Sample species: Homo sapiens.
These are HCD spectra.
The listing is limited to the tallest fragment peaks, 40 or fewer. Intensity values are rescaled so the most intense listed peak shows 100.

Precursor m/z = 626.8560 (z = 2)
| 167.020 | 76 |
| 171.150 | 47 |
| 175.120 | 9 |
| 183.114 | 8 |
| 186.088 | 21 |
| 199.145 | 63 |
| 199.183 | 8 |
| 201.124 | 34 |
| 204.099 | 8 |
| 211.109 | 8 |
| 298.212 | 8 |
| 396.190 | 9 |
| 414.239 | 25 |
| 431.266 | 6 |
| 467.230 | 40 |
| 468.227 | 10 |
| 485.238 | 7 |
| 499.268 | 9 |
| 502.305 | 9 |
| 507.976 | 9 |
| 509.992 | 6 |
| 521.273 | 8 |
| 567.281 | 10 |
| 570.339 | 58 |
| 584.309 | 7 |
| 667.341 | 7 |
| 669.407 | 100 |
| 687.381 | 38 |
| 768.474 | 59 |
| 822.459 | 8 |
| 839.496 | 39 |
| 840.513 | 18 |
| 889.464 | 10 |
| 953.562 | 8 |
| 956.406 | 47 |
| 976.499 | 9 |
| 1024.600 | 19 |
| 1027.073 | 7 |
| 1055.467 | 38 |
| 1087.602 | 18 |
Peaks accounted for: y2 = 204.099; y4 = 414.239; y5 = 570.339; y6 = 669.407; y7 = 768.474; y9 = 953.562; y10 = 1024.600; b5 = 485.238; b6 = 584.309; y2-H2O = 186.088; b2-H2O = 211.109; b4-H2O = 396.190; b5-H2O = 467.230; b6-NH3 = 567.281; b8-NH3 = 822.459; a2 = 201.124; internal VV-CO = 171.150; internal VV = 199.145
First choice: EVANAVVRPLGQ
Match probability: 99%
Runners-up: none
Mods: none; Calculated monoisotopic mass: 1251.6935 Da; Precursor error: +3.1 ppm; Intensity explained: 57%; Bond coverage: 7 of 11; Source protein: Ral GTPase-activating protein subunit beta (RALGAPB, Q86X10); Protein positions: 32-43; Neutral mass: 1251.697 Da; Residues whose order the peaks leave open: E1-V2, N4-A5, P9-L10, G11-Q12